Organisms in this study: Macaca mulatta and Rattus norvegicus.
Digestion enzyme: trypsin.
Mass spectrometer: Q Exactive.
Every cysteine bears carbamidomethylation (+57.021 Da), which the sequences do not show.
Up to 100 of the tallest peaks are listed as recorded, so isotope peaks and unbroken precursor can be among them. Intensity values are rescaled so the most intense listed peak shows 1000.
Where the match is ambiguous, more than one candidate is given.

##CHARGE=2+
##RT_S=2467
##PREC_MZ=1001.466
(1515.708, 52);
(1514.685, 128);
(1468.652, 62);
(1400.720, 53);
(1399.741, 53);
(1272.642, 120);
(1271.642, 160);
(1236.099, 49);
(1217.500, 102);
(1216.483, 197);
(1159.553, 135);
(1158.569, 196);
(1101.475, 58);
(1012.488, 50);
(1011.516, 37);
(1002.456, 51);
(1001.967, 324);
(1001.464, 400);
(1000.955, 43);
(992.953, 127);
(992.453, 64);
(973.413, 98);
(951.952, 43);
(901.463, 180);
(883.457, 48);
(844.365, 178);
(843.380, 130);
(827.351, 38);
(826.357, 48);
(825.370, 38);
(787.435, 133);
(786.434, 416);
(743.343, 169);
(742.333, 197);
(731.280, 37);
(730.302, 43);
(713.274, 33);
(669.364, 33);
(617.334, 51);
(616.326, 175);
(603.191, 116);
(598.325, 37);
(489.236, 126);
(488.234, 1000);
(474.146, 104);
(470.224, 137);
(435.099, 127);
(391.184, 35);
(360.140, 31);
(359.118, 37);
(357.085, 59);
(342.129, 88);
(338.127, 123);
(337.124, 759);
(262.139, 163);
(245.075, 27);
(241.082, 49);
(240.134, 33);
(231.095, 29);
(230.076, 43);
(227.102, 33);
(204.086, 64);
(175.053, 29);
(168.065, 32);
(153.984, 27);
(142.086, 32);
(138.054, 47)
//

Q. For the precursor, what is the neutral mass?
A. Result 2000.917 Da; calc: (m/z − 1.00728) × 2.

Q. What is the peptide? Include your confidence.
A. NDEDQ(+0.98)KIEQDGIKPEDK
Certainty: 0.99

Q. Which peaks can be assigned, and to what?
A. internal PE = 227.102, b2 = 230.076, internal DE = 245.075, y2 = 262.139, internal PED = 342.129, b3 = 359.118, y3 = 391.184, y4-H2O = 470.224, b4 = 474.146, y4 = 488.234, y4 M+1 = 489.236, y5-H2O = 598.325, b5 = 603.191, y5 = 616.326, y5 M+1 = 617.334, b6-H2O = 713.274, b6 = 731.280, y7 = 786.434, y7 M+1 = 787.435, b7-H2O = 826.357, b7-NH3 = 827.351, b7 = 844.365, y8-H2O = 883.457, y8 = 901.463, b8 = 973.413, p-H2O^2 = 992.453, p-NH3^2 = 992.953, p^2 = 1001.464, p^2 M+1 = 1001.967, y9-H2O = 1011.516, y9-NH3 = 1012.488, b9 = 1101.475, y10 = 1158.569, b10 = 1216.483, y11 = 1271.642, y11 M+1 = 1272.642, y12 = 1399.741, b13 = 1514.685

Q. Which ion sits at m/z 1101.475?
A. The ion b9 gives the peak at m/z 1101.475; it corresponds to the first 9 residues (NDEDQKIEQ), charge 1+.

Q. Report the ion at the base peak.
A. m/z 488.234 is y4: the last 4 residues (PEDK), charge 1+.